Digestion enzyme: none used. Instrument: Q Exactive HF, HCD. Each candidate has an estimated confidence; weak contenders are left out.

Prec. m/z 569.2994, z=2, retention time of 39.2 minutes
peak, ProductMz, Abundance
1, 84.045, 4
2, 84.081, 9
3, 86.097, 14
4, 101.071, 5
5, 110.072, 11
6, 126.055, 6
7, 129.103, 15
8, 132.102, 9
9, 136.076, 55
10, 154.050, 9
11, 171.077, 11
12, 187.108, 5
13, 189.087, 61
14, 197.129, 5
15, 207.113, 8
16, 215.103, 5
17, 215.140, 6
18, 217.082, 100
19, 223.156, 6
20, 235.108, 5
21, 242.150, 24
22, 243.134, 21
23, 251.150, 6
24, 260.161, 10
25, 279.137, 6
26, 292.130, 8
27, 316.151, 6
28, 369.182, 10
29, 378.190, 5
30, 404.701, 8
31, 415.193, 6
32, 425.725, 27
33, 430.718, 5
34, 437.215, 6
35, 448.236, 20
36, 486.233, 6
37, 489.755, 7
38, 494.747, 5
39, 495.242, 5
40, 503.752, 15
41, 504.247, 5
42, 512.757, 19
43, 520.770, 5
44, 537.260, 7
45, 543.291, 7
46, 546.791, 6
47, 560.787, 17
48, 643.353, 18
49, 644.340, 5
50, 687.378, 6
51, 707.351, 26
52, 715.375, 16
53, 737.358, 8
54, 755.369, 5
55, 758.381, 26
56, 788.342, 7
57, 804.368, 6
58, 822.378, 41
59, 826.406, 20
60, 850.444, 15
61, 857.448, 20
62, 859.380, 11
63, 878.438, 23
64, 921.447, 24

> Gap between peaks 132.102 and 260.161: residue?
Difference 128.059, in line with glutamine (Q) (residue mass 128.059).

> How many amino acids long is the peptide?
Residues: 9.

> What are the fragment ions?
y1: 132.102
y2: 260.161
b3: 415.193
b4: 543.291
b5: 644.340
b6: 715.375
b7: 878.438
b8^2: 503.752
y2-H2O: 242.150
y2-NH3: 243.134
b7-H2O^2: 430.718
b8-H2O^2: 494.747
b8-NH3^2: 495.242
a6: 687.378
a7: 850.444
p-NH3^2: 560.787
imm. E-H2O: 84.045
imm. K-NH3: 84.081
imm. L/I: 86.097
imm. Q: 101.071
imm. Y: 136.076

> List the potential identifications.
REEKTAYQL
Chance of being right: 0.99

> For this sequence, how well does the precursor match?
The calculated m/z is 569.2986, so the error is +1.5 ppm.

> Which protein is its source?
Protocadherin Fat 4 (FAT4, Q6V0I7), residues 753 to 761.

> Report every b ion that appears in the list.
b3, b4, b5, b6, b7 and b8.

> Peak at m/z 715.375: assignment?
The peak at m/z 715.375 is the ion b6, which here means the first 6 residues (REEKTA), charge 1+.